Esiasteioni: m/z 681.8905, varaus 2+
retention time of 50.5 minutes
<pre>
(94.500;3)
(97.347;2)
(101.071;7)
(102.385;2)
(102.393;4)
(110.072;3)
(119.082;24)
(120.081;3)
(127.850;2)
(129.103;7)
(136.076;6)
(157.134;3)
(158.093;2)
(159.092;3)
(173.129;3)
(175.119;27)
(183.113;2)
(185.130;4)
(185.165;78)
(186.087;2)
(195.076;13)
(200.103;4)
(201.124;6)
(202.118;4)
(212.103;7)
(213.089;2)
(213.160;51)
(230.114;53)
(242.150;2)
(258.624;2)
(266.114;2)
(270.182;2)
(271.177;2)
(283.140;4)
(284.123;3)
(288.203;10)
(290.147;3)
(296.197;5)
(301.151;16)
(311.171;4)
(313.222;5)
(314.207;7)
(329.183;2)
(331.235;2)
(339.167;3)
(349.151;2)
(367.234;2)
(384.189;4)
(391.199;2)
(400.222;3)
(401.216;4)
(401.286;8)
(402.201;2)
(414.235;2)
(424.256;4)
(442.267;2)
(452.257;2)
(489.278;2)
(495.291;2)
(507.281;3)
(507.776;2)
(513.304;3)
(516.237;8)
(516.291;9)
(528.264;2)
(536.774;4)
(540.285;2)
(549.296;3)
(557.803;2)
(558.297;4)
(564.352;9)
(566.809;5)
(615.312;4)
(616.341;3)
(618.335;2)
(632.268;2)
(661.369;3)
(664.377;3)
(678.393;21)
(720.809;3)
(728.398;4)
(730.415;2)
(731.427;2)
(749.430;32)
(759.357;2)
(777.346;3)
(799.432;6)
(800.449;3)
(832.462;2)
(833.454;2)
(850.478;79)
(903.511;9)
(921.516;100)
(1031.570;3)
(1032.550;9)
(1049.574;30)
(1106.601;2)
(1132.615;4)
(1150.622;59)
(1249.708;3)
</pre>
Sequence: LVTQATANYLLR
Estimated confidence: 99%
Alternatives: -
Monoisotopic mass: 1361.7667 Da; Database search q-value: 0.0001
Ion assignments: 101.071: imm Q, 136.076: imm Y, 158.093: y1-17, 173.129: internal VT-28, 175.119: y1, 183.113: internal VT-18, 185.165: a2, 186.087: internal AN, 200.103: internal QA, 201.124: internal VT, 202.118: internal TQ-28, 212.103: internal TQ-18, 213.160: b2, 230.114: internal TQ, 271.177: y2-17, 283.140: internal TQA-18, 288.203: y2, 296.197: b3-18, 301.151: internal TQA, 311.171: internal VTQ-18, 314.207: b3, 329.183: internal VTQ, 349.151: internal ANY, 391.199: internal NYL, 400.222: internal VTQA, 401.286: y3, 402.201: internal TQAT, 424.256: b4-18, 442.267: b4, 452.257: y8-18^2+, 495.291: b5-18, 513.304: b5, 516.291: y9-18^2+, 564.352: y4, 566.809: y10-18^2+, 616.341: y11-18^2+, 661.369: y5-17, 678.393: y5, 749.430: y6, 799.432: b8, 832.462: y7-18, 833.454: y7-17, 850.478: y7, 903.511: y8-18, 921.516: y8, 1031.570: y9-18, 1032.550: y9-17, 1049.574: y9, 1132.615: y10-18, 1150.622: y10

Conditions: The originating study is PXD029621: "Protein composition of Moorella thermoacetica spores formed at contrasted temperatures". Organism of origin: Moorella thermoacetica ATCC 39073. Recorded for this sample: strain: ATCC 39073; material: spores; treatment: sporulation at 55 °C; medium: meat liver agar; extract: total spore protein extract. The enzyme used for digestion was trypsin. Tandem mass spectra were obtained on Exactive Plus by means of HCD fragmentation.